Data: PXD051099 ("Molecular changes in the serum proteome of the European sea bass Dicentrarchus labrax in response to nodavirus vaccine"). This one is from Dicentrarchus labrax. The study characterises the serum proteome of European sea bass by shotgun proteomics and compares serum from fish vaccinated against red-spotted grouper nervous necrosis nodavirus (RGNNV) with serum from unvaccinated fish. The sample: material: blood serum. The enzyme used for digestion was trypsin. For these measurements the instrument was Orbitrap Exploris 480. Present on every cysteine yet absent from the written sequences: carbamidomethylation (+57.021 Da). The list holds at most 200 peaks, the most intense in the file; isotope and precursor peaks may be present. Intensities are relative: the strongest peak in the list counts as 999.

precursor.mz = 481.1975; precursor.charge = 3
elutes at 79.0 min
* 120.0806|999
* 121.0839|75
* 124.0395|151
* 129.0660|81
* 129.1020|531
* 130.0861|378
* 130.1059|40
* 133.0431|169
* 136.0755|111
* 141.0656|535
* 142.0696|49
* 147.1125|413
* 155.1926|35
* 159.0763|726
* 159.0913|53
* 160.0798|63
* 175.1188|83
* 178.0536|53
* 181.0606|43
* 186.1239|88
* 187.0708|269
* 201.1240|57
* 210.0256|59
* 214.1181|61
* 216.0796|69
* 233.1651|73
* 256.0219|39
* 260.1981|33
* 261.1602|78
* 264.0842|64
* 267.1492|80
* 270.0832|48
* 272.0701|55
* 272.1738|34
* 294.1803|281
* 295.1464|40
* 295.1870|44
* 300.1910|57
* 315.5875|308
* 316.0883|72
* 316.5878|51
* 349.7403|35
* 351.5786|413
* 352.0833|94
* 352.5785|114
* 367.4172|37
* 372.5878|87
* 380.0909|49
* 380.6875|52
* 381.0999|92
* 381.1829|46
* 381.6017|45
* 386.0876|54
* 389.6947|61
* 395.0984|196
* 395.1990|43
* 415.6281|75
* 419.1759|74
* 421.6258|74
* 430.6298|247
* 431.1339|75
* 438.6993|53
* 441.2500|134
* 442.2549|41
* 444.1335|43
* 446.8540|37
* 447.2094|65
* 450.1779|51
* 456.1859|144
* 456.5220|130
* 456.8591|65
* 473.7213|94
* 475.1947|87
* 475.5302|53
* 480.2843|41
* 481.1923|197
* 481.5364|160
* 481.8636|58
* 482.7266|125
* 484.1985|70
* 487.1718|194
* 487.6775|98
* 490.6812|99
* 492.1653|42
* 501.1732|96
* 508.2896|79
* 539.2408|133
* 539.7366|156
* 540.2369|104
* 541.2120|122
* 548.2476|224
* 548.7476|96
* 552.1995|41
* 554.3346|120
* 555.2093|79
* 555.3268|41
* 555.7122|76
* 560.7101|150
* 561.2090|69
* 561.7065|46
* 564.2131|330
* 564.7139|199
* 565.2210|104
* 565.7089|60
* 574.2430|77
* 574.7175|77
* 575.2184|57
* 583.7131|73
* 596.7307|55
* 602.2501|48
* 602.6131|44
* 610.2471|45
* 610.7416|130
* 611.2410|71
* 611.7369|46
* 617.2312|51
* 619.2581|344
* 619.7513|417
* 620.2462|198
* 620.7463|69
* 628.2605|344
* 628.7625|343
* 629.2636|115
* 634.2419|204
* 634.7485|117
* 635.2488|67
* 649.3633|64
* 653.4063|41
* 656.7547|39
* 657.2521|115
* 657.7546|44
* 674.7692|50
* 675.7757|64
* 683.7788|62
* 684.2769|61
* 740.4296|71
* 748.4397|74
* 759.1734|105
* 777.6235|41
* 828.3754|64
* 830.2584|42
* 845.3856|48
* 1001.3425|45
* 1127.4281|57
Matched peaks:
mz,ion
147.1125,y1
294.1803,y2
441.2500,y3
554.3346,y4
653.4063,y5
740.4296,y6
447.2094,y7++
548.2476,y9++
628.2605,y10++
419.1759,y10+++
187.0708,b2
1001.3425,b9
129.1020,y1-H2O
130.0861,y1-NH3
438.6993,y7-NH3++
473.7213,y8-H2O++
539.2408,y9-H2O++
539.7366,y9-NH3++
619.2581,y10-H2O++
619.7513,y10-NH3++
683.7788,y11-H2O++
159.0763,a2
475.1947,precursor-H2O+++
233.1651,internal LF-CO
261.1602,internal LF
267.1492,internal FF-CO
295.1464,internal FF
300.1910,internal SVL
120.0806,immonium F
133.0431,immonium C(cam)
121.0839,immonium F isotope
130.1059,y1-H2O isotope
160.0798,a2 isotope
295.1870,y2 isotope
442.2549,y3 isotope
475.5302,precursor-H2O+++ isotope
540.2369,y9-NH3++ isotope
548.7476,y9++ isotope
628.7625,y10++ isotope
629.2636,y10++ 2nd isotope
684.2769,y11-H2O++ isotope
First choice: GECMADSVLFFK, carrying a calcium ion in place of two protons (+37.947 Da) at an undetermined site
Reliability: 0.90
Not ruled out: nothing close
Observed mass: 1440.571 Da